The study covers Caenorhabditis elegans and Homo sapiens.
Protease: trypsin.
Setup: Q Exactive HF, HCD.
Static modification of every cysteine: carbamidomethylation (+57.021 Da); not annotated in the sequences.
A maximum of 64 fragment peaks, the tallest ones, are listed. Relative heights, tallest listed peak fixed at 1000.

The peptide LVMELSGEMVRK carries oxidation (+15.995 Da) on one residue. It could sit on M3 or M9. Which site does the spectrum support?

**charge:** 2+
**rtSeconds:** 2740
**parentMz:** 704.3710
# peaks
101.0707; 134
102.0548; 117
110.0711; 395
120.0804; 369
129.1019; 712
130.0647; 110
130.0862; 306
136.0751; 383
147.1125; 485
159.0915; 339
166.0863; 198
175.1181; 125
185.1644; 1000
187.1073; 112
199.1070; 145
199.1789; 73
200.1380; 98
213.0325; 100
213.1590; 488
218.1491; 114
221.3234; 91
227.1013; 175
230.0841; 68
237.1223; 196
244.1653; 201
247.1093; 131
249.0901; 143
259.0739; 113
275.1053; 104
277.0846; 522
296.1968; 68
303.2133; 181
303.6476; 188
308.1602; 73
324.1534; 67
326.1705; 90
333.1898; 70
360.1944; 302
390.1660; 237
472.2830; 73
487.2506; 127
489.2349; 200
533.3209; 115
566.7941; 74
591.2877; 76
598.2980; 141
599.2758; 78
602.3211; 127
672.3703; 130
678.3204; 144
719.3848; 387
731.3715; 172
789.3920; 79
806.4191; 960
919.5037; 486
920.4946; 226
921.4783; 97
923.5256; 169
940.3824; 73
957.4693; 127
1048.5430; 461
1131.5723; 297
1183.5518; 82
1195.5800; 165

Position of the modification: M3. Written out: LVM(+15.99)ELSGEMVRK. The modification must be on M3, not on M9, to fit y7 at 806.4191, y8 at 919.5037 and y9 at 1048.5430.

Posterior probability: 0.99
Fragment annotation: 102.0548 -> immonium E, 129.1019 -> y1-H2O, 130.0862 -> y1-NH3, 147.1125 -> y1, 185.1644 -> a2, 213.1590 -> b2, 247.1093 -> internal-VM(+15.99), 249.0901 -> internal-M(+15.99)E-CO, 259.0739 -> internal-M(+15.99)E-H2O, 277.0846 -> internal-M(+15.99)E, 296.1968 -> b3-CH4SO, 303.2133 -> y2, 360.1944 -> b3, 390.1660 -> internal-M(+15.99)EL, 489.2349 -> b4, 533.3209 -> y4, 598.2980 -> y10++, 602.3211 -> b5, 672.3703 -> precursor-CH4SO++, 719.3848 -> y6, 789.3920 -> y7-NH3, 806.4191 -> y7, 919.5037 -> y8, 1048.5430 -> y9, 1195.5800 -> y10